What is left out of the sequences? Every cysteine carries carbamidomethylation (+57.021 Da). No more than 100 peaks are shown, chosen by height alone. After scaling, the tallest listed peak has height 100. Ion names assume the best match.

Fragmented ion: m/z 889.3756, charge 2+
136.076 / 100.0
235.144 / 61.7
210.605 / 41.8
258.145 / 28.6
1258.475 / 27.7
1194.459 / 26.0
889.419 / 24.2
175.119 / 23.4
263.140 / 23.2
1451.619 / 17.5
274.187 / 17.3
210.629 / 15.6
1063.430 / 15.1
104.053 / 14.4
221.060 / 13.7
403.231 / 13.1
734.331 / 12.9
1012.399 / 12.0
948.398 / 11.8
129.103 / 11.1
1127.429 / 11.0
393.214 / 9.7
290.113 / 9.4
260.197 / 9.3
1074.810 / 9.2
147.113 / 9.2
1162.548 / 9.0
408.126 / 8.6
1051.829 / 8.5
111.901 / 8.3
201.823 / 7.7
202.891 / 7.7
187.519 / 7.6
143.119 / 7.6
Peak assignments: 104.053: Imm-M | 136.076: Imm-Y | 175.119: y1 | 235.144: a2 | 258.145: SGL internal | 263.140: b2 | 274.187: y2 | 403.231: y3 | 734.331: y6 | 1012.399: y8 | 1063.430: y9-CH4SO | 1127.429: y9 | 1258.475: y10 | 1451.619: y13-CH4SO
Proposed peptides:
1. VYSGLMDM[Oxidation]MTDDEVR	0.50
2. VYSGLMDMM[Oxidation]TDDEVR	0.50
The peaks do not settle the modification site.

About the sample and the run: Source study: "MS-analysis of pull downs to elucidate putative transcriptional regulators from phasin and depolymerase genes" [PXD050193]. Sample source (organism): Cupriavidus necator H16. Sample details: strain: Re2058/pCB113 (derived from H16); material: promoter pull-down eluate from crude protein extract; medium: mineral salts medium with canola oil and urea; treatment: promoter DNA pull-down. Digestion: trypsin. Acquisition instrument: Q Exactive HF. Where isotope peaks gave a fragment's charge, it was converted to its singly charged m/z.